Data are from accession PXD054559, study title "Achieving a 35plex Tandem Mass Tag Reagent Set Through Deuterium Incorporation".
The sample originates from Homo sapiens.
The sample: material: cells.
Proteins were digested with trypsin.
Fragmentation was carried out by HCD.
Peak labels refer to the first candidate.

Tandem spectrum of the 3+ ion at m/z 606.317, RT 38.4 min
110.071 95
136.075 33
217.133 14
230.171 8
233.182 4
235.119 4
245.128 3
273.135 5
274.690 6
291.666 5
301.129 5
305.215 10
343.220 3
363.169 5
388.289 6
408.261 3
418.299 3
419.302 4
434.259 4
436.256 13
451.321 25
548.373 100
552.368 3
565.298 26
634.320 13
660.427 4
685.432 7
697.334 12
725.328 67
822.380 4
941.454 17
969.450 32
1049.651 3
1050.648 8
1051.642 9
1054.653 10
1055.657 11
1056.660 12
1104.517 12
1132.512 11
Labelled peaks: 451.32: y1, 548.37: y2, 274.69: y2++, 685.43: y3, 343.22: y3++, 436.26: b1, 565.30: b2, 725.33: b3, 822.38: b4, 969.45: b5, 1132.51: b6, 408.26: a1, 697.33: a3, 941.45: a5, 1104.52: a6, 217.13: int PF-CO, 235.12: int HP, 245.13: int PF, 273.14: int YH-CO, 301.13: int YH, 110.07: Imm-H, 136.08: Imm-Y, 305.22: cleaved tag
Peptide: (tmtpro)-MEC(cam)PFYHPK(tmtpro)
Match confidence: 0.99
PTMs: a TMTpro tag on the N-terminus, carbamidomethylation on C3 and a TMTpro tag on K9
Theoretical neutral mass: 1815.9297 Da
Protein: Zinc finger CCCH domain-containing protein 14 (ZC3H14, Q6PJT7)
Protein positions: 691-699
Precursor neutral mass: 1815.929 Da